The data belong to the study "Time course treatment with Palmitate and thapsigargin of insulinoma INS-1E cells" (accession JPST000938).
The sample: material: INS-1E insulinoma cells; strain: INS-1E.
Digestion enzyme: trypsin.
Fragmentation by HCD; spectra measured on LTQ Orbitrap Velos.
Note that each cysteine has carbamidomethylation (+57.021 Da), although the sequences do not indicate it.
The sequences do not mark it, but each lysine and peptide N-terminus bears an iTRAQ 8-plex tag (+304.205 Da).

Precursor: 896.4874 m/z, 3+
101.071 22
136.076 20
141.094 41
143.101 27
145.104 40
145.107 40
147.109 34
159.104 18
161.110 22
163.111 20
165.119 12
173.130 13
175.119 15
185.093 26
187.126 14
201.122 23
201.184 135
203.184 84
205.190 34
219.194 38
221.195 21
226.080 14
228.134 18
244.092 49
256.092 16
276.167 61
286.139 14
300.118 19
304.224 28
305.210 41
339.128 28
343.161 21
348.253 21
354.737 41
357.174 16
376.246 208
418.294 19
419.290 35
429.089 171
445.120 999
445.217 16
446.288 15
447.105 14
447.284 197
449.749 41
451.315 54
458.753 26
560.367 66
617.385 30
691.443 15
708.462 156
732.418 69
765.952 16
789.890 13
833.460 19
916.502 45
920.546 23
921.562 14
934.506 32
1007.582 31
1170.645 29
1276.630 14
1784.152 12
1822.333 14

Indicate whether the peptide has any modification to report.
No, there is none to report.

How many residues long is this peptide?
19 residues.

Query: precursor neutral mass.
Applying (m/z − 1.00728) × 3 yields 2686.440 Da.

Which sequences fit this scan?
  AAIGDTTVQDIQYSPDTRK - almost certain, 99%

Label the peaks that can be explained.
101.071 (imm. Q) | 136.076 (imm. Y) | 286.139 (internal-IGD) | 300.118 (internal-SPD) | 305.210 (tag ion) | 343.161 (internal-VQD) | 348.253 (a1) | 354.737 (y3^2) | 357.174 (internal-QDI) | 376.246 (b1) | 419.290 (a2) | 447.284 (b2) | 451.315 (y1) | 560.367 (b3) | 617.385 (b4) | 691.443 (y3-NH3) | 708.462 (y3) | 732.418 (b5) | 833.460 (b6) | 916.502 (b7-H2O) | 920.546 (y5) | 921.562 (y5 iso1) | 934.506 (b7) | 1007.582 (y6) | 1170.645 (y7) | 1276.630 (b10)